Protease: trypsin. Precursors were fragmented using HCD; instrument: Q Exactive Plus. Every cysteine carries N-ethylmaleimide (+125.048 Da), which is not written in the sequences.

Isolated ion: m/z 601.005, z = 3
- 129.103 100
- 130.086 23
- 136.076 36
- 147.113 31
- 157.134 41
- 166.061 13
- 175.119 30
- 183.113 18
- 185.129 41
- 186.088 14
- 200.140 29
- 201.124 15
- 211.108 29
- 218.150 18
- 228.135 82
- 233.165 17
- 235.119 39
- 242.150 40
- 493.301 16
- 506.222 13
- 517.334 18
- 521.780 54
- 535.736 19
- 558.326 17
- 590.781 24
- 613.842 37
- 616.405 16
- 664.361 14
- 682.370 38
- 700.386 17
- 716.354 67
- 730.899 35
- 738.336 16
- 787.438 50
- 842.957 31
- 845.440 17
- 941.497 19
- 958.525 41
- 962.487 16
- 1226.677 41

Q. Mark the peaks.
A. 147.113 y1, 218.150 y2, 517.334 y5, 616.405 y6, 1226.677 y12, 613.842 y12++, 682.370 y13++, 730.899 y14++, 787.438 y15++, 228.135 b2, 129.103 y1-H2O, 130.086 y1-NH3, 201.124 y2-NH3, 842.957 y16-NH3++, 211.108 b2-NH3, 200.140 a2

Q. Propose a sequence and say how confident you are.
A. VQLPHPGAEQQVTVVAK (0.99)